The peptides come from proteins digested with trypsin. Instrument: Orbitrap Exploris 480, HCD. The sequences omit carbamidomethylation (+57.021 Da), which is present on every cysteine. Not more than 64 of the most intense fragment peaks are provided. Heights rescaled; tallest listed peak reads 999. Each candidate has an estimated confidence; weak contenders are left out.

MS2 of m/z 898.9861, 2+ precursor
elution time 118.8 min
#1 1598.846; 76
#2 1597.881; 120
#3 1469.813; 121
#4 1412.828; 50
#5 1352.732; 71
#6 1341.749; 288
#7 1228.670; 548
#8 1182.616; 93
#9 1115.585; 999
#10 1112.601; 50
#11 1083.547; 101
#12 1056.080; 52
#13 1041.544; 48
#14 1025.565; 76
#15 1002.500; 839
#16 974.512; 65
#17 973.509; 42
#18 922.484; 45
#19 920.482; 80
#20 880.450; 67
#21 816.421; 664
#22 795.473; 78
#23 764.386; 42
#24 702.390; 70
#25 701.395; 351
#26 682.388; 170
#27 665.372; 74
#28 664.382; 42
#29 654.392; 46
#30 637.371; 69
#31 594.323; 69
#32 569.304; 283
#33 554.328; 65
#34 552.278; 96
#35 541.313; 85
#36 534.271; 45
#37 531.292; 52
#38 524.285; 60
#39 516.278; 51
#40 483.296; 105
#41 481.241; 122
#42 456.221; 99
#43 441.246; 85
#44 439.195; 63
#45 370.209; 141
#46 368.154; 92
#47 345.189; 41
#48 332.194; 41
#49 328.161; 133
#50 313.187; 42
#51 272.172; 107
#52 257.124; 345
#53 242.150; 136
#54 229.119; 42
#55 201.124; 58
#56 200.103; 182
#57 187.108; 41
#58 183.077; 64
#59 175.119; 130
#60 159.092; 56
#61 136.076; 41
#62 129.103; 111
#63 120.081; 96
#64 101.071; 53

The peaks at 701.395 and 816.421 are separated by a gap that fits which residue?
The distance between the peaks is 115.026, which fits the residue mass of asparagine (N) with deamidation, 115.027.

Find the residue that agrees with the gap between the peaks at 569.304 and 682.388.
Measured gap 113.084 versus residue mass 113.084: a match to leucine or isoleucine (L/I).

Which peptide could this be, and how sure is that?
AQGAQLILWN(deam)GLNLER, 99%

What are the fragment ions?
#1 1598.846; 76 [?]
#2 1597.881; 120 [y14]
#3 1469.813; 121 [y12]
#4 1412.828; 50 [?]
#5 1352.732; 71 [?]
#6 1341.749; 288 [y11]
#7 1228.670; 548 [y10]
#8 1182.616; 93 [?]
#9 1115.585; 999 [y9]
#10 1112.601; 50 [?]
#11 1083.547; 101 [?]
#12 1056.080; 52 [?]
#13 1041.544; 48 [?]
#14 1025.565; 76 [?]
#15 1002.500; 839 [y8]
#16 974.512; 65 [?]
#17 973.509; 42 [?]
#18 922.484; 45 [?]
#19 920.482; 80 [?]
#20 880.450; 67 [?]
#21 816.421; 664 [y7]
#22 795.473; 78 [b8]
#23 764.386; 42 [?]
#24 702.390; 70 [?]
#25 701.395; 351 [y6]
#26 682.388; 170 [b7]
#27 665.372; 74 [?]
#28 664.382; 42 [b7-H2O]
#29 654.392; 46 [a7]
#30 637.371; 69 [?]
#31 594.323; 69 [?]
#32 569.304; 283 [b6]
#33 554.328; 65 [?]
#34 552.278; 96 [b6-NH3]
#35 541.313; 85 [a6]
#36 534.271; 45 [?]
#37 531.292; 52 [y4]
#38 524.285; 60 [?]
#39 516.278; 51 [?]
#40 483.296; 105 [?]
#41 481.241; 122 [?]
#42 456.221; 99 [b5]
#43 441.246; 85 [?]
#44 439.195; 63 [b5-NH3]
#45 370.209; 141 [internal GAQL]
#46 368.154; 92 [?]
#47 345.189; 41 [?]
#48 332.194; 41 [?]
#49 328.161; 133 [b4]
#50 313.187; 42 [internal AQL]
#51 272.172; 107 [?]
#52 257.124; 345 [b3]
#53 242.150; 136 [internal QL]
#54 229.119; 42 [?]
#55 201.124; 58 [?]
#56 200.103; 182 [b2]
#57 187.108; 41 [?]
#58 183.077; 64 [b2-NH3]
#59 175.119; 130 [y1]
#60 159.092; 56 [W immonium]
#61 136.076; 41 [?]
#62 129.103; 111 [?]
#63 120.081; 96 [?]
#64 101.071; 53 [Q immonium]